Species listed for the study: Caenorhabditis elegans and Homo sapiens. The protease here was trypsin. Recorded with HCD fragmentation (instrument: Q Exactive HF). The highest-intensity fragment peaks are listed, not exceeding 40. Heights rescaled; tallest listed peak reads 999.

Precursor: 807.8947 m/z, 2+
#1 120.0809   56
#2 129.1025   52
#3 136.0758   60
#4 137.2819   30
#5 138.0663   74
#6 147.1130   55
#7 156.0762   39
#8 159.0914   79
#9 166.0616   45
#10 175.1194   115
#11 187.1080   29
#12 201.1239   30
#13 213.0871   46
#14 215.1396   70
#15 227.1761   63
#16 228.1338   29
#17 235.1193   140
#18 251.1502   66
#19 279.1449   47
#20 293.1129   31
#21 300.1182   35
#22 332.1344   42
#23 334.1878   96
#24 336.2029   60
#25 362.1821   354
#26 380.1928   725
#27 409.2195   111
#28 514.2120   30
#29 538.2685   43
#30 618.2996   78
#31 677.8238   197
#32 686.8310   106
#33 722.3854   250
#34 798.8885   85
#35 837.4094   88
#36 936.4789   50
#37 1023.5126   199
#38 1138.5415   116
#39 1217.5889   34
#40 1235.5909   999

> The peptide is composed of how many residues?
14 amino acid residues.

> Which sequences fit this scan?
ELHPDSVDAIESFR, very high

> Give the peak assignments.
120.0809,Imm-F
175.1194,y1+
187.1080,int(SV)
213.0871,int(PD)
215.1396,a2+
235.1193,int(HP)
251.1502,int(LH)
300.1182,int(PDS)
362.1821,b3-H2O+
380.1928,b3+
409.2195,y3+
514.2120,int(PDSVD)
538.2685,y4+
618.2996,y11++
677.8238,y12-H2O++
686.8310,y12++
722.3854,y6+
798.8885,p-H2O++
837.4094,y7+
936.4789,y8+
1023.5126,y9+
1138.5415,y10+
1217.5889,y11-H2O+
1235.5909,y11+